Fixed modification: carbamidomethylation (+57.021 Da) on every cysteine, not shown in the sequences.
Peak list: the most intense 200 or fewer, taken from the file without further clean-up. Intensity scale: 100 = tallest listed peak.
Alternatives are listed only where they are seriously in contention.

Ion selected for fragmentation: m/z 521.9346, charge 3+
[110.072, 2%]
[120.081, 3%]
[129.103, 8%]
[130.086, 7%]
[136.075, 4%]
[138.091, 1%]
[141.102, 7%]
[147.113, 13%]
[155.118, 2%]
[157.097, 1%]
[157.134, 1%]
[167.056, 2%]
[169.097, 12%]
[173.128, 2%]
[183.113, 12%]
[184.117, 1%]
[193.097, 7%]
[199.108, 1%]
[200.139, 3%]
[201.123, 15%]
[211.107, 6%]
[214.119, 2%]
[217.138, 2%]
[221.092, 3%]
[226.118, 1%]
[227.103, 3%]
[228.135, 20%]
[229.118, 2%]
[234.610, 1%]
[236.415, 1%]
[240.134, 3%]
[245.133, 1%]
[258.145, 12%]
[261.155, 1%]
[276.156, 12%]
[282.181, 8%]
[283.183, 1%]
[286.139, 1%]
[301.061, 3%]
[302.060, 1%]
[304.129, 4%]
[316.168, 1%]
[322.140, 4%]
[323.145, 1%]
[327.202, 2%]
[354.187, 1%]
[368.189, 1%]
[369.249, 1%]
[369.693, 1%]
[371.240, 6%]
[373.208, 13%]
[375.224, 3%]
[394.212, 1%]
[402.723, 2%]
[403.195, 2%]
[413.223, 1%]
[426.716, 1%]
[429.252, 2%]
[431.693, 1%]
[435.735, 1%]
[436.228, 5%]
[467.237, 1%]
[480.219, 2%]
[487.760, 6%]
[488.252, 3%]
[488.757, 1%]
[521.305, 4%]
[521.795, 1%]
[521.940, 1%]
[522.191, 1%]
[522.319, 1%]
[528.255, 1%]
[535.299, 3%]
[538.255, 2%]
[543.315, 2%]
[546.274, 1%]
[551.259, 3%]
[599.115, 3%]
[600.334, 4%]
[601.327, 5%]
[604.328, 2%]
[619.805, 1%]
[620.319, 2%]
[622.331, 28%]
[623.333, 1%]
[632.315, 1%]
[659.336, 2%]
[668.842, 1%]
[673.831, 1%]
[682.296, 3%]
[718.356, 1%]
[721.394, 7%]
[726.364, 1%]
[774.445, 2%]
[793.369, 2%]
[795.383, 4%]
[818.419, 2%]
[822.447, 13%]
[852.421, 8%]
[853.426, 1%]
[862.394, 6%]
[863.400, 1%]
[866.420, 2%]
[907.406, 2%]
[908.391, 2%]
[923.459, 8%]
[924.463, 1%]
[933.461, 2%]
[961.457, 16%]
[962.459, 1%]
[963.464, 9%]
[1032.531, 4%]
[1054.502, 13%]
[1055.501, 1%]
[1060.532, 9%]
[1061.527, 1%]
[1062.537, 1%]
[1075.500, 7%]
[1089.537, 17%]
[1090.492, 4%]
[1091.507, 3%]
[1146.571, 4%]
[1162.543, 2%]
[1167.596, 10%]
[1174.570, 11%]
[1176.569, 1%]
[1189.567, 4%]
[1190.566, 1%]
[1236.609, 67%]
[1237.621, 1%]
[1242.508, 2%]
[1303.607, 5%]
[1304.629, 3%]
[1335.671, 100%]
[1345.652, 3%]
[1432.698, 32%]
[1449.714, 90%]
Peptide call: EVPALMAGGHLDPEK (confidence 99%)
Molecular formula: C68H110N18O22S; Matched intensity: 31%; Cleavages seen: 9 of 14; Stretches of unproven order: E1-V2, P3-L5, L11-D12
Ion assignments: imm H 110.072, y1-H2O+ 129.103, y1-NH3+ 130.086, y1+ 147.113, a2+ 201.123, b2-H2O+ 211.107, b2+ 229.118, y2-H2O+ 258.145, y2+ 276.156, PAL internal 282.181, PAL internal iso1 283.183, ALM internal 316.168, AGGH internal 323.145, y6++ 369.693, y3+ 373.208, PALM internal 413.223, y8++ 426.716, y13-H2O++ 659.336, y8+ 852.421, y8+ iso1 853.426, y9+ 923.459, y9+ iso1 924.463, b10+ 963.464, y10+ 1054.502, y10+ iso1 1055.501, y13+ 1335.671
Another precursor seems to contribute: INVFDRSMGPAVEK/3 at m/z 521.61, with b2+ 228.135, b3+ 327.202, y3+ 375.224, y5+ 543.315, y6+ 600.334, y10+ 1089.537, y11+ 1236.609, y13+ 1449.714

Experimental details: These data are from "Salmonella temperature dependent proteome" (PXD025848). The sample was obtained from Salmonella enterica subsp. enterica serovar Typhimurium str. 14028S. Sample conditions: strain: 14028s (NCTC 12023); genotype: wild type; material: whole cell lysate; treatment: growth temperature 20 °C; medium: LB medium. Enzymatic digestion was performed using trypsin. The instrument used was Q Exactive.